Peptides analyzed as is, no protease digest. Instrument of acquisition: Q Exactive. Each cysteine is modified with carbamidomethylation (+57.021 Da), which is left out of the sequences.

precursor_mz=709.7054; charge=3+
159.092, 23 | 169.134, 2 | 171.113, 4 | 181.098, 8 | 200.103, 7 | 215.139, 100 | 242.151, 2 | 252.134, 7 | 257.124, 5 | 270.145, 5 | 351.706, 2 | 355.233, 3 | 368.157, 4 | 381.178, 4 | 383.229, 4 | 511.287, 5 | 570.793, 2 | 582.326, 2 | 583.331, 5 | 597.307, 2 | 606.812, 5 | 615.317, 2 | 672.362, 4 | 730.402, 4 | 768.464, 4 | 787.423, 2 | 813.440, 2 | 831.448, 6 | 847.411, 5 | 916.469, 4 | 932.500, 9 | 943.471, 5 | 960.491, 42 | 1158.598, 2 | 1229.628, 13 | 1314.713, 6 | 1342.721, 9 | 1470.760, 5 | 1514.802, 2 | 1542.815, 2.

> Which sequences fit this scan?
IARQNFTEPTAIQAQGWPV (confidence 0.99)

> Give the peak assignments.
159.092 [immonium W], 200.103 [internal QA], 215.139 [y2], 242.151 [internal IQ], 252.134 [internal PTA-H2O], 257.124 [internal AQG], 270.145 [internal PTA], 383.229 [internal PTAI], 511.287 [internal PTAIQ], 570.793 [b10-H2O++], 582.326 [internal PTAIQA], 583.331 [b5], 615.317 [b11++], 730.402 [b6], 813.440 [b7-H2O], 831.448 [b7], 932.500 [a8], 943.471 [b8-NH3], 960.491 [b8], 1158.598 [b10], 1229.628 [b11], 1314.713 [a12], 1342.721 [b12], 1470.760 [b13]

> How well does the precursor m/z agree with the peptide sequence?
Error in ppm: +1.6 (calculated m/z 709.7042).